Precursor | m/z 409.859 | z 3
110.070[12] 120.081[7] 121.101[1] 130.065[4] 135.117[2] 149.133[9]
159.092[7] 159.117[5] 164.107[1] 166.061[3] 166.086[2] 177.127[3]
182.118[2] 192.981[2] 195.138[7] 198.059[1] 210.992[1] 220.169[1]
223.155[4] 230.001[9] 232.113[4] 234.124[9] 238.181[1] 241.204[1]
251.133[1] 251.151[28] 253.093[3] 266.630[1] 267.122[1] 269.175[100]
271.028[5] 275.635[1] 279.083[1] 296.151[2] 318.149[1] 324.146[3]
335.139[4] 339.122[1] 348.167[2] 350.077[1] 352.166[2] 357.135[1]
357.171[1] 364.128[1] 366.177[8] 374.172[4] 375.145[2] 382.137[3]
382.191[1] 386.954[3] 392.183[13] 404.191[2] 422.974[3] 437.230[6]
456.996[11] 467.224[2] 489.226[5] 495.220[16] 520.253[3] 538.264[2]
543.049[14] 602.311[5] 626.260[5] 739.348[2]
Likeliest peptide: LHDEMLHWF
Confidence: 0.99
Modified residues: none
Chemical formula: C58H78N14O14S
Explained intensity: 33%
Bond coverage: 7 of 8
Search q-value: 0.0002
Source protein: Amyloid protein-binding protein 2 (APPBP2, Q92624)
Measured neutral mass: 1226.555 Da
Order not fixed by the main ion series: L1-H2
Peak annotations:
110.070[12](Imm-H) 120.081[7](Imm-F) 121.101[1](?) 130.065[4](?) 135.117[2](?) 149.133[9](?)
159.092[7](Imm-W) 159.117[5](?) 164.107[1](?) 166.061[3](?) 166.086[2](y1) 177.127[3](?)
182.118[2](?) 192.981[2](?) 195.138[7](?) 198.059[1](?) 210.992[1](?) 220.169[1](?)
223.155[4](a2) 230.001[9](?) 232.113[4](?) 234.124[9](?) 238.181[1](?) 241.204[1](?)
251.133[1](?) 251.151[28](b2) 253.093[3](?) 266.630[1](?) 267.122[1](?) 269.175[100](?)
271.028[5](?) 275.635[1](?) 279.083[1](?) 296.151[2](?) 318.149[1](?) 324.146[3](?)
335.139[4](?) 339.122[1](?) 348.167[2](b3-H2O) 350.077[1](?) 352.166[2](y2) 357.135[1](?)
357.171[1](?) 364.128[1](internal-HDE-H2O) 366.177[8](b3) 374.172[4](internal-EML) 375.145[2](?) 382.137[3](internal-HDE)
382.191[1](internal-MLH) 386.954[3](?) 392.183[13](?) 404.191[2](?) 422.974[3](?) 437.230[6](internal-LHW)
456.996[11](?) 467.224[2](a4) 489.226[5](y3) 495.220[16](b4) 520.253[3](?) 538.264[2](?)
543.049[14](?) 602.311[5](y4) 626.260[5](b5) 739.348[2](b6)

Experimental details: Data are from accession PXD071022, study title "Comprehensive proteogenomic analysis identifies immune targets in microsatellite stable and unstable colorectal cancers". Organism(s): Homo sapiens. No digest: the peptides were measured without adding a protease. The experiment used Orbitrap Ascend as its mass spectrometer.